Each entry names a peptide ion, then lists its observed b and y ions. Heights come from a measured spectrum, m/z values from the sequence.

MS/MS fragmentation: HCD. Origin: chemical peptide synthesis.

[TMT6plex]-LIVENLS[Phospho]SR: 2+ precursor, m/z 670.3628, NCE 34
175.12 = 599 <y1+> / 262.15 = 480 <y2+> / 343.25 = 999 <b1+> / 456.34 = 639 <b2+> / 555.41 = 380 <b3+> / 684.45 = 559 <b4+> / 798.49 = 290 <b5+> / 911.58 = 70 <b6+>

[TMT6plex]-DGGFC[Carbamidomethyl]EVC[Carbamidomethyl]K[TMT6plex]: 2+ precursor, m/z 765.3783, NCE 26
345.20 = 999 <b1+> / 376.28 = 260 <y1+> / 402.22 = 100 <b2+> / 459.24 = 110 <b3+> / 536.31 = 380 <y2+> / 606.31 = 150 <b4+> / 635.37 = 340 <y3+> / 895.38 = 310 <b6+> /
924.45 = 200 <y5+> / 994.45 = 270 <b7+> / 1071.52 = 60 <y6+> / 1128.54 = 90 <y7+> / 1154.48 = 190 <b8+> / 1185.56 = 899 <y8+>

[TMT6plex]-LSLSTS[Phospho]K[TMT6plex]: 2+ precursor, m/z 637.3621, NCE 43
343.25 = 849 <b1+> / 376.28 = 609 <y1+> / 430.29 = 999 <b2+> / 543.37 = 400 <b3+> / 630.40 = 360 <b4+> / 731.45 = 60 <b5+>

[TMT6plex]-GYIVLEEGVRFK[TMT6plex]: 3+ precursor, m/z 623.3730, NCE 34
262.18 = 10 <y2++> / 287.19 = 140 <b1+> / 340.23 = 30 <y3++> / 376.28 = 280 <y1+> / 389.76 = 20 <y4++> / 418.27 = 689 <y5++> / 450.26 = 350 <b2+> / 482.79 = 569 <y6++> /
523.34 = 380 <y2+> / 547.31 = 30 <y7++> / 563.34 = 509 <b3+> / 603.86 = 80 <y8++> / 653.39 = 120 <y9++> / 662.41 = 999 <b4+> / 673.39 = 90 <b10++> / 709.93 = 140 <y10++> /
746.92 = 10 <b11++> / 775.49 = 380 <b5+> / 791.46 = 100 <y11++> / 835.54 = 90 <y5+> / 904.53 = 380 <b6+> / 964.58 = 70 <y6+> / 1033.58 = 200 <b7+> / 1090.60 = 160 <b8+> /
1093.62 = 140 <y7+> / 1189.67 = 80 <b9+> / 1206.70 = 190 <y8+> / 1305.77 = 140 <y9+>